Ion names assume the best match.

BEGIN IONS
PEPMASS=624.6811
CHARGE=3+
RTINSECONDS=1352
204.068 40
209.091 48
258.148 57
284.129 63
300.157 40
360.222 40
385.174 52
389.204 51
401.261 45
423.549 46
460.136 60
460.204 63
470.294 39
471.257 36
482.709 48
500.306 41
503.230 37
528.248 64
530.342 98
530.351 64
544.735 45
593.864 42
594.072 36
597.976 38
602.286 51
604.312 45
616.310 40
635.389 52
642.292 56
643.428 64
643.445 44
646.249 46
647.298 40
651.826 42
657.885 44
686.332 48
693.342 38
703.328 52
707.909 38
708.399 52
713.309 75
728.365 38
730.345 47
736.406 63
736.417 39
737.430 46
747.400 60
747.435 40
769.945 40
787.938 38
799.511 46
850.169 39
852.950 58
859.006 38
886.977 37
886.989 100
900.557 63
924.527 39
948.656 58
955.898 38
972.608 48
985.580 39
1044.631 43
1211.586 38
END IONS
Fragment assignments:
- y5, 530.342
- y6, 643.428
- y9, 900.557
- y8, 799.511
- b3, 300.157
- y16++, 736.417
- y15++, 707.909
- b14-H2O, 1211.586
- y19++, 886.977
Assignment: VAETGTEAAAATGVIGGIRK
Chance of being right: 90%
Other contenders: none
Formula: C79H138N24O28 | Precursor mass error: +5.5 ppm | Share of listed intensity explained: 15% | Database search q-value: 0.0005 | Protein: Serine protease inhibitor A3K (Serpina3k, P07759) | Precursor neutral mass: 1871.021 Da | Stretches of unproven order: A2-E3, T6-A11, G13-V14, G16-K20

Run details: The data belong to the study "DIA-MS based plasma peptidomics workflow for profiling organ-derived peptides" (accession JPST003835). The analysed material came from Mus musculus. Conditions of this sample: material: plasma; extract: endogenous peptide extract. No protease step here; the peptides were measured undigested. The instrument was timsTOF HT.